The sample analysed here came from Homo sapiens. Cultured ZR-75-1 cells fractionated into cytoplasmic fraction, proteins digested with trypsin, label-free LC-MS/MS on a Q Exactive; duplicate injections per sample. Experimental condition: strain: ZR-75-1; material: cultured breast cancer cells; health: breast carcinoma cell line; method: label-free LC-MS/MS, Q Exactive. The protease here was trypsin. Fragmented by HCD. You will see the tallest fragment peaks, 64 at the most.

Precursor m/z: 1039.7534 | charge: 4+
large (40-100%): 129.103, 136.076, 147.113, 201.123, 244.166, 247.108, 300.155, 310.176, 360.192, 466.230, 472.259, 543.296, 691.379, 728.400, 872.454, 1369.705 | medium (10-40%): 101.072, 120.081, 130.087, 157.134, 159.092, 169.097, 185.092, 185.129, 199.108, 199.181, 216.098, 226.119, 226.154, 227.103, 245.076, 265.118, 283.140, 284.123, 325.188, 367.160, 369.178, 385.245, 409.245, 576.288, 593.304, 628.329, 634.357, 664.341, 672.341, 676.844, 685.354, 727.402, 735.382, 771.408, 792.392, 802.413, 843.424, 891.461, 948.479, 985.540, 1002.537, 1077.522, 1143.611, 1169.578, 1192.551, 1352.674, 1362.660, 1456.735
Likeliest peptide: IADISQVYTQNAEM[Oxidation]RPLGC[Carbamidomethyl]C[Carbamidomethyl]MILIGIDEEQGPQVYK
Reliability: toss-up
Could also be: IADISQVYTQNAEMRPLGC[Carbamidomethyl]C[Carbamidomethyl]M[Oxidation]ILIGIDEEQGPQVYK - toss-up
The site of the modification is ambiguous.
From protein: Proteasome subunit alpha type-6 (PSMA6, P60900) | Protein positions: 118-153 | Neutral mass: 4154.984 Da
Ion assignments for the leading candidate: y1 147.113 | y2 310.176 | y3 409.245 | y5 634.357 | y6 691.379 | y8 948.479 | y9 1077.522 | y10 1192.551 | y12 1362.660 | b2 185.129 | b3 300.155 | b6 628.329 | b7 727.402 | y1-H2O 129.103 | y1-NH3 130.087 | y7-NH3 802.413 | y8-NH3^2 466.230 | b8-H2O 872.454 | a2 157.134 | int. QGP 283.140 | int. PQV 325.188 | immonium Q 101.072 | immonium Y 136.076